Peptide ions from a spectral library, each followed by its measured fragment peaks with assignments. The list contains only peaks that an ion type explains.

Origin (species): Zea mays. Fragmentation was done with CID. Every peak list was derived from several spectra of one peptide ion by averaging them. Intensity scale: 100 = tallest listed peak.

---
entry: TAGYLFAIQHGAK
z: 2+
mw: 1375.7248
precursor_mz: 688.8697
mass: [871.465,724.400,984.550,653.364,365.175,393.171,540.280,506.253,412.224,230.108,1204.630,602.818,653.327,478.258,523.252,488.242,574.307,654.321,275.170,1147.616,460.252,375.157,706.343]
int: [100,67,56,29,26,20,18,18,17,14,13,13,11,10,9,9,6,6,6,5,4,4,4]
label: ["y8","y7","y9","y6","a4","b4","y5","b5","y4","b3","y11","y11++","b6","a5","y5-NH3","b5-H2O","y10++","b6 isotope","y3","y10","FAIQ internal","b4-H2O","b7-H2O"]
Match confidence: 99%

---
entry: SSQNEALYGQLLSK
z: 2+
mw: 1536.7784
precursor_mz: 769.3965
mass: [808.444,645.389,992.569,921.533,682.363,730.324,646.384,712.318,1121.603,460.306,599.240,1235.654,760.881,713.300,528.191,372.147,674.358,546.204,760.376,702.337,673.854,893.382,600.218,617.246,1218.599,244.086,876.347,714.313]
int: [100,69,65,45,30,28,24,23,21,21,21,21,20,20,19,17,15,14,14,13,13,12,11,10,8,8,7,7]
label: ["y7","y6","y9","y8","y12++","b7","y6 isotope","b7-H2O","y10","y4","b6-H2O","y11","precursor-NH3++","b7-NH3","b5-H2O","QNE internal","y12-NH3++ isotope","b5","precursor-H2O++","a7","y12-NH3++","b8","b6-NH3","b6","y11-NH3","NE internal","b8-NH3","b7-NH3 isotope"]
Match confidence: 99%

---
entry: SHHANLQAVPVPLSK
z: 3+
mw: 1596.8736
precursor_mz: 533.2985
mass: [640.394,444.272,660.313,859.406,547.228,430.204,788.371,421.689,394.686,810.495,632.317,739.458,234.142,958.468,344.143,543.339]
int: [100,96,47,47,33,32,29,27,26,25,16,15,13,12,11,10]
label: ["y6","y4","b6","b8","b5","b8++","b7","b8-NH3++","b7++","y8","a6","y7","y2","b9","b3-H2O","y5"]
Match confidence: 99%

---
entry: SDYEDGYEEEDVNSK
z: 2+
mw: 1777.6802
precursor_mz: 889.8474
mass: [949.397,820.356,610.189,495.164,830.272,788.806,1169.482,691.314,1284.504,562.274,348.182,880.828,366.122,667.212,959.313,649.200,1112.460,802.278,812.262,1413.549,447.249,1088.358,707.276,467.170,780.299,592.178,931.382,1217.394]
int: [100,68,64,60,59,55,50,48,43,42,41,40,37,31,27,27,27,25,22,18,17,16,16,16,15,14,14,13]
label: ["y8","y7","b5","b4","b7","y13++","y10","y6","y11","y5","y3","precursor-H2O++","b3","b6","b8","b6-H2O","y9","a7","b7-H2O","y12","y4","b9","y12++","a4","y13-NH3++","b5-H2O","y8-H2O","b10"]
Match confidence: 99%

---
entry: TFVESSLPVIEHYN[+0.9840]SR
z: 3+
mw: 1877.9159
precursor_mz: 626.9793
mass: [1115.533,558.271,815.901,221.122,919.417,249.120,701.845,766.361,806.337,757.864,460.217,807.330,614.810,807.385,1018.485]
int: [100,96,91,50,42,38,35,29,26,23,22,20,18,9,6]
label: ["y9","y9++","y14++","a2","y7","b2","y12++","y13++","y6","y13-NH3++","y7++","y6 isotope","y10++","y14-NH3++","y8"]
Match confidence: 99%

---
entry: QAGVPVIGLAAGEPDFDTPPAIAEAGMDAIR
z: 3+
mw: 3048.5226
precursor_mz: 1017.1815
mass: [656.330,933.436,1163.628,835.493,1311.655,665.386,862.395,662.319,906.528,943.939,475.174,356.187,733.355,1214.607,552.306,977.564,706.854,722.411,1046.516,328.190,551.348]
int: [100,23,16,14,14,13,11,11,11,11,11,11,11,10,9,9,8,7,7,5,3]
label: ["y13++","y9","b13","b9","y13","b7","y8","y6","b10","y18++","PDFD internal","b4","y7","y12","b6","b11","y14++","b8","y10","a4","PVIGLA internal"]
Match confidence: 95%